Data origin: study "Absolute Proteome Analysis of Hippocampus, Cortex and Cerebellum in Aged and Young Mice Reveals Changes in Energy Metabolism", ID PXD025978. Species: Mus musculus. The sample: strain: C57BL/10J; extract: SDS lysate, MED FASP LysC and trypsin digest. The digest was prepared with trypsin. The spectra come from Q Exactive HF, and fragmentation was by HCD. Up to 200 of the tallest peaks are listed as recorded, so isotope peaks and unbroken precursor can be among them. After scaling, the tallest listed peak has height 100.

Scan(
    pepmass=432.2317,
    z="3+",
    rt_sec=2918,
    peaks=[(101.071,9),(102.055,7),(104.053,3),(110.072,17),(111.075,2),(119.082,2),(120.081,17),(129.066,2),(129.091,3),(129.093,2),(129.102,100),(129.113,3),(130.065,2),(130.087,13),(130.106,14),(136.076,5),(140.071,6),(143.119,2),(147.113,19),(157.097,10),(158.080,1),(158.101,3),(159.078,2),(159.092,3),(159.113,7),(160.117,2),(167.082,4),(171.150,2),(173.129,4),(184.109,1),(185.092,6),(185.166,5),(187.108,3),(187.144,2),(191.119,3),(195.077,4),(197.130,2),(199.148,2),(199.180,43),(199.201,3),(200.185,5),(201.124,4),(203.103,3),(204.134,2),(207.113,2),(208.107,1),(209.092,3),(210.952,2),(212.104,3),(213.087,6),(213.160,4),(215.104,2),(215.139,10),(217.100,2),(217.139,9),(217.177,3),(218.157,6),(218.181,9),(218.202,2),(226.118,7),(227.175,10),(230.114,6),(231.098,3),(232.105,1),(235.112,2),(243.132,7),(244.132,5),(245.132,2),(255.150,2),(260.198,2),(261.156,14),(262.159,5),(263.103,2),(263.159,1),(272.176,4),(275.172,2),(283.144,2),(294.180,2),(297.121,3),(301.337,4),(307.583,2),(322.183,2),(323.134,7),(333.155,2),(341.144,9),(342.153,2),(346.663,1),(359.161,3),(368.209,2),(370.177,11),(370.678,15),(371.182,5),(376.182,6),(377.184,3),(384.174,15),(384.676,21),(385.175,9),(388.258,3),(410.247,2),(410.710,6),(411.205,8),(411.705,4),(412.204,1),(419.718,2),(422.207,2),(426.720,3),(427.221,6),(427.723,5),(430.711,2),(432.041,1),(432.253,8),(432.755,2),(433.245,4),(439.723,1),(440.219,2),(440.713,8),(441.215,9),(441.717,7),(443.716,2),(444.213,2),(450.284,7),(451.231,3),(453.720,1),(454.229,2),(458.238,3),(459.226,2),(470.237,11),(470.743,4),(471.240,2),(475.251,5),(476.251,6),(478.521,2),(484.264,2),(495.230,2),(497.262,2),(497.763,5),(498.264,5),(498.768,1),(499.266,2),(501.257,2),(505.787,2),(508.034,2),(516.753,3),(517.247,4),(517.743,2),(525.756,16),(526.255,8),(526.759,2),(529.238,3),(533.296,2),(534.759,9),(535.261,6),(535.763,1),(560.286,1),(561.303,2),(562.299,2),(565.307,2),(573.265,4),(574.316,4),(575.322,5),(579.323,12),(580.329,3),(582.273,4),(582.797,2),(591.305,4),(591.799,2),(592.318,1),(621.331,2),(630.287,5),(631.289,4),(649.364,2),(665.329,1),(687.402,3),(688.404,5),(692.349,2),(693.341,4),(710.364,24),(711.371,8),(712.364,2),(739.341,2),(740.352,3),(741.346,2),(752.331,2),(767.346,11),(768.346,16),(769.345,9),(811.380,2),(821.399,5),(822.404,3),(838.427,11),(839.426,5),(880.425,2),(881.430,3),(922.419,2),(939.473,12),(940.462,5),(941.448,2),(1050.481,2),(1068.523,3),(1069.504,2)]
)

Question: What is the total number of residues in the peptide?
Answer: It contains 10 residues.

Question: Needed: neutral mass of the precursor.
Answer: 1293.673 Da, i.e. (m/z − 1.00728) × 3.

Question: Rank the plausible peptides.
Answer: LIETQMERFK, 99%

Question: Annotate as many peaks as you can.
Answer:
  147.113 y1
  294.180 y2
  450.284 y3
  579.323 y4
  710.364 y5
  838.427 y6
  419.718 y6++
  939.473 y7
  470.237 y7++
  1068.523 y8
  534.759 y8++
  591.305 y9++
  227.175 b2
  501.257 b8++
  129.102 y1-H2O
  130.087 y1-NH3
  562.299 y4-NH3
  692.349 y5-H2O
  693.341 y5-NH3
  821.399 y6-NH3
  410.710 y6-H2O++
  411.205 y6-NH3++
  525.756 y8-H2O++
  582.797 y9-NH3++
  199.180 a2
  101.071 imm(Q)
  102.055 imm(E)
  104.053 imm(M)
  120.081 imm(F)
  129.113 imm(R)
  200.185 a2 M+1
  411.705 y6-NH3++ M+1
  412.204 y6-NH3++ M+2
  470.743 y7++ M+1
  471.240 y7++ M+2
  526.255 y8-H2O++ M+1
  526.759 y8-H2O++ M+2
  535.261 y8++ M+1
  535.763 y8++ M+2
  580.329 y4 M+1
  711.371 y5 M+1
  822.404 y6-NH3 M+1
  839.426 y6 M+1